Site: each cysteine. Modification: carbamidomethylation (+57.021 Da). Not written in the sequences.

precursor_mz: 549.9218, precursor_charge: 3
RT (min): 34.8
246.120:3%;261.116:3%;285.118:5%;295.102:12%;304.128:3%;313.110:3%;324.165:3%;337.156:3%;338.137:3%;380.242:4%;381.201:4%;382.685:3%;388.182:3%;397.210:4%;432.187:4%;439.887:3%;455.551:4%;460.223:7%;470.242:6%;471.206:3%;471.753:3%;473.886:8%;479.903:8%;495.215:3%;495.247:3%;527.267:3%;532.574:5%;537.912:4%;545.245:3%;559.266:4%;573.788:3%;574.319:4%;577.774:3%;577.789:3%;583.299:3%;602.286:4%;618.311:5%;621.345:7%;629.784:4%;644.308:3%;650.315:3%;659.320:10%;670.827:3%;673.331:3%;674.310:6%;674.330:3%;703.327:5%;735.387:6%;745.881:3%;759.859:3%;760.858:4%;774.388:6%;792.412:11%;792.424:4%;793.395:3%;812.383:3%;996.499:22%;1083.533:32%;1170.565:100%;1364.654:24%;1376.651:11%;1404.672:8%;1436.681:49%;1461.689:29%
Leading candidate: EGGSFSSGFGNGRNFK
Probability correct: 99%
Intensity explained: 47%
Bonds covered: 11 of 15
Protein match: TonB-dependent Receptor Plug Domain (SAMN05444388_10978, A0A1M5S0F2)
Residues: 241-256
Species: Flavobacterium johnsoniae
Observed mass: 1646.744 Da
What each peak is: 621.345 y5; 735.387 y6; 792.412 y7; 470.242 y8++; 996.499 y9; 1083.533 y10; 1170.565 y11; 659.320 y12++; 1404.672 y13; 1461.689 y14; 759.859 y15++; 650.315 y12-H2O++; 313.110 b4-H2O

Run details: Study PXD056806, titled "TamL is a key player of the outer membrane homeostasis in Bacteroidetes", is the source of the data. Species: Flavobacterium johnsoniae. The sample: medium: CYE medium. Digestion: trypsin. MS/MS acquired on timsTOF Pro.